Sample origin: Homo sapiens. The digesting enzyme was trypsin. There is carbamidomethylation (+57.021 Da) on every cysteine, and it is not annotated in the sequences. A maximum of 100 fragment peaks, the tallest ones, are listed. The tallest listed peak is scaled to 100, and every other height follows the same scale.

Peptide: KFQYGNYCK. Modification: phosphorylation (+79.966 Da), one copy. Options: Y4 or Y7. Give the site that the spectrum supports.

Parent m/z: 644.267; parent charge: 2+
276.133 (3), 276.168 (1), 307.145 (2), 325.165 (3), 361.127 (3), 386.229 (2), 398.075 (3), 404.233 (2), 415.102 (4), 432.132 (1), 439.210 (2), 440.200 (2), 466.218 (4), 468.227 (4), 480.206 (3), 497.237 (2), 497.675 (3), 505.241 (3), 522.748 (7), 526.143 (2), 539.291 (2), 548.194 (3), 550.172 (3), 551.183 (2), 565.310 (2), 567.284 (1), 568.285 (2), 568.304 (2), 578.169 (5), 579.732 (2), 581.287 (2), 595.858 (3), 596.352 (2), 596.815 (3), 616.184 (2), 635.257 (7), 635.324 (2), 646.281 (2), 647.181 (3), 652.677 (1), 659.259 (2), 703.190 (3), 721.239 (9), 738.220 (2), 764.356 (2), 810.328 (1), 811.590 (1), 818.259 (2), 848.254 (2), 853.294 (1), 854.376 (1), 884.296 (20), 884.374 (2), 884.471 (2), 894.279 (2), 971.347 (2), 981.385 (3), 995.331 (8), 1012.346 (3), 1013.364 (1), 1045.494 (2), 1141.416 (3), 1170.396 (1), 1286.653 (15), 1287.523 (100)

The site is Y7, and the peptide is written KFQYGNY(+79.97)CK. Fits Y7, not Y4: y(5)++ at 361.127, y(3) at 550.172 and y(5) at 721.239.

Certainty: almost certain
Ion assignments: 307.145: y(2), 550.172: y(3), 721.239: y(5), 361.127: y(5)++, 884.296: y(6), 1012.346: y(7), 276.168: b(2), 404.233: b(3), 567.284: b(4), 981.385: b(7), 1141.416: b(8), 647.181: y(4)-NH3, 995.331: y(7)-NH3, 635.257: parent-H2O++, 1287.523: parent, 415.102: GNY(+79.97) internal